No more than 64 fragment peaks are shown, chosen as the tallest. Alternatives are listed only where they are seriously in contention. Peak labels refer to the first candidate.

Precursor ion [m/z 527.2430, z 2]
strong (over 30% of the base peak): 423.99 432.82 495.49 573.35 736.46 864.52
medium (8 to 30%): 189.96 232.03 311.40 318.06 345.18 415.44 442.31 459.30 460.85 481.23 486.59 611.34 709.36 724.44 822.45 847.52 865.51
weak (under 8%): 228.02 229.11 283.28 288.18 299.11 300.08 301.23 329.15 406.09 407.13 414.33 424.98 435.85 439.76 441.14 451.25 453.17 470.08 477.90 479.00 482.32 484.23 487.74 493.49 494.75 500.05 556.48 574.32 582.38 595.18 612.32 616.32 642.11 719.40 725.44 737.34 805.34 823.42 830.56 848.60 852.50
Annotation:
* 189.96 = b1+
* 232.03 = y2+
* 318.06 = b2+
* 345.18 = y3+
* 432.82 = y7++
* 442.31 = y4-NH3+
* 453.17 = a3+
* 459.30 = y4+
* 481.23 = b3+
* 482.32 = b3+ iso1
* 573.35 = y5+
* 574.32 = y5+ iso1
* 595.18 = b4+
* 709.36 = b5+
* 719.40 = y6-NH3+
* 736.46 = y6+
* 737.34 = y6+ iso1
* 805.34 = b6-NH3+
* 822.45 = b6+
* 823.42 = b6+ iso1
* 847.52 = y7-NH3+
* 848.60 = y7-NH3+ iso1
* 864.52 = y7+
* 865.51 = y7+ iso1
Leading candidate: [Acetyl]-M[Oxidation]QYNNLGR
Conf.: 99%
Other contenders: none in contention
Precursor mass error: +0.5 ppm
Explained intensity: 58%
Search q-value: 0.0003
Precursor neutral mass: 1052.471 Da
Residues whose order the peaks leave open: G7-R8

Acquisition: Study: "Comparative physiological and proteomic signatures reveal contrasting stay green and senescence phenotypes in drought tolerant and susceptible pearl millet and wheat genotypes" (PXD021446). Organisms in this study: Triticum aestivum and [Pennisetum] glaucum subsp. monodii. Sample conditions: extract: total protein, SDS-PAGE pre-fractionated, in-gel tryptic digest. Digestion was done with trypsin. Precursors were fragmented using CID; instrument: LTQ Orbitrap Elite. Fragments were measured at unit resolution, so match them within 0.5 m/z.